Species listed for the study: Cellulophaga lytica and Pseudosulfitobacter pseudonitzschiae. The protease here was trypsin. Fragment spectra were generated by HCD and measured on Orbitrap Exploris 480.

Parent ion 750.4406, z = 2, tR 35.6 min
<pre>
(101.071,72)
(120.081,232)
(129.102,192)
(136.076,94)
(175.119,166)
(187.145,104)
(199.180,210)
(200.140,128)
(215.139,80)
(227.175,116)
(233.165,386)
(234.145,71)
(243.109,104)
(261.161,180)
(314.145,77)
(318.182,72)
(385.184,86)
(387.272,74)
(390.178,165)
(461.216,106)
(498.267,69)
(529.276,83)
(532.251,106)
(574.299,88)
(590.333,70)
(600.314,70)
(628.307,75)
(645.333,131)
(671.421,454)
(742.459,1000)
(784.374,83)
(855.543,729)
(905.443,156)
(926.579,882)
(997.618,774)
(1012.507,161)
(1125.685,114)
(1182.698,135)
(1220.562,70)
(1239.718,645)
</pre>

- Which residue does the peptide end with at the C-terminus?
  R = arginine.

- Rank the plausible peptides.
  IFGGQAAIAGNILVR
Conf.: 99%

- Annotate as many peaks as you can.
  immonium Q = 101.071; immonium F = 120.081; y1 = 175.119; internal-IL-CO = 199.180; internal-IL = 227.175; a2 = 233.165; internal-GGQ = 243.109; b2 = 261.161; internal-GGQA = 314.145; b3 = 318.182; y3 = 387.272; internal-FGGQ = 390.178; b6 = 574.299; b7-NH3 = 628.307; b7 = 645.333; y6 = 671.421; y7 = 742.459; y8 = 855.543; y9 = 926.579; y10 = 997.618; y11 = 1125.685; y12 = 1182.698; y13 = 1239.718

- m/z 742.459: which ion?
  m/z 742.459, ion y7, the last 7 residues (AGNILVR), charge 1+.

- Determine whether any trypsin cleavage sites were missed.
  Zero missed sites.

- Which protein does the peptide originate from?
  Large ribosomal subunit protein bL27 (rpmA, F0RE86, Cellulophaga lytica), residues 25 to 39.

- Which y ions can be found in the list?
  y1, y3, y6, y7, y8, y9, y10, y11, y12 and y13.